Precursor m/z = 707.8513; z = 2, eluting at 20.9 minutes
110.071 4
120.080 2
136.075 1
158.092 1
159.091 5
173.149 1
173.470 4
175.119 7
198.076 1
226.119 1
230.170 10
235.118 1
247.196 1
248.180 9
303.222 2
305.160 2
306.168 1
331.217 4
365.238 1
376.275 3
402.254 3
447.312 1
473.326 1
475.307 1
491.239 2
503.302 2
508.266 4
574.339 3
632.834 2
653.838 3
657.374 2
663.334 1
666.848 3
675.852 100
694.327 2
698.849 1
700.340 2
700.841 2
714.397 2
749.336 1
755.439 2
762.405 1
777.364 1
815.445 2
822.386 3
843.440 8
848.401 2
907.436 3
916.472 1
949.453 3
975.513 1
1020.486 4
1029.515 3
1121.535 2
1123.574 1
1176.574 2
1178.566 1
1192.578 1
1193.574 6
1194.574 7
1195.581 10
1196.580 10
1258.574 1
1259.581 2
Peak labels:
675.852,precursor-CH4SO++
230.170,cleaved tag
843.440,b7-CH4SO
175.119,y1
159.091,imm(W)
508.266,y3
331.217,b1
1020.486,y9-CH4SO
907.436,b7
574.339,b4
1029.515,b8-CH4SO
402.254,b2
949.453,y8-CH4SO
305.160,y2-NH3
694.327,y5
491.239,y3-NH3
120.080,imm(F)
303.222,a1
503.302,b3
657.374,b5-CH4SO
848.401,y7-CH4SO
714.397,b6-CH4SO
777.364,y6-CH4SO
475.307,a3
698.849,precursor-H2O++
158.092,y1-NH3
Potential peptides:
* (tmt)-TATAM(ox)GEWFR - 90%
Elemental formula: C60[13C]4H96N15[15N]O18S
Mass error: -2.4 ppm
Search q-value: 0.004
Neutral mass: 1413.688 Da

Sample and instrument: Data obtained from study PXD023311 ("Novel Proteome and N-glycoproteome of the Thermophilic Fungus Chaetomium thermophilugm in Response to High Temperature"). The biological source of the sample is Thermochaetoides thermophila. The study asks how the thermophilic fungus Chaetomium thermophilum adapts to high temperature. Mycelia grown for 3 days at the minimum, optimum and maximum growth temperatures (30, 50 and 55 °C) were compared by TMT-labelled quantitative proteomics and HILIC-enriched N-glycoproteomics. Sample conditions: strain: CGMCC 3.17990; material: mycelium; medium: CCM medium; time: 3 days growth; temperature: 30, 50 and 55 °C mixed in one TMT set; fraction: 16. Digest: trypsin. Fragmentation by HCD; spectra measured on Q Exactive Plus.